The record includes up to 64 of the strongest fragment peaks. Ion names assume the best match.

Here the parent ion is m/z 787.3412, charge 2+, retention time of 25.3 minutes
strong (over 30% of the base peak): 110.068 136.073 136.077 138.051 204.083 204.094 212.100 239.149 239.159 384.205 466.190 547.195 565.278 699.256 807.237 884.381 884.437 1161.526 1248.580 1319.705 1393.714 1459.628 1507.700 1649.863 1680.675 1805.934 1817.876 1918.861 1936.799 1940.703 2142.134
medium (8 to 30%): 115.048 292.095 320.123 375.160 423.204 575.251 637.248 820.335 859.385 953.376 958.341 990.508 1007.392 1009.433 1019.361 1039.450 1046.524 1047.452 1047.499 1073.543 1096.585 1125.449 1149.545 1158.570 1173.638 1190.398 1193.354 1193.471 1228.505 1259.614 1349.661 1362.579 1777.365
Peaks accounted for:
136.077,Y immonium
1248.580,y10
565.278,y4
212.100,b2
1459.628,y12
466.190,y3
384.205,int(VHF)
1161.526,y9
884.381,y7
320.123,int(FGD)
1009.433,b9
1362.579,y11
1228.505,b11-NH3
1047.452,y8
820.335,b7-NH3
Best candidate: NPNSNYFGDVHFY (99%)
Formula: C73H92N18O22
Calculated monoisotopic mass: 1572.6634 Da
Intensity explained: 24%
Bonds covered: 8 of 12
Residues the ladder does not order: F7-D9, H11-Y13

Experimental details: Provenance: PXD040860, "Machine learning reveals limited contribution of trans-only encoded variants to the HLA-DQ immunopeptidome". The specimen is from Homo sapiens. HLA-DQ affinity purification with SPVL3 antibody from cell pellets, acid elution, offline C18 RP-HPLC fractionation at pH 2 (2-min fractions), with iRT peptides added; nanoLC C18 gradient, TripleTOF 5600, positive mode IDA with CID. The sample: run type: fraction series; strain: IHW09004; material: HLA-homozygous B lymphoblastoid cells; medium: RPMI with 15% fetal bovine serum and sodium pyruvate; extract: HLA-DQ-bound peptides (SPVL3 antibody affinity eluate); fraction: RP-HPLC fraction 23. Sample preparation did not include digestion with a protease. MS/MS acquired on TripleTOF 5600.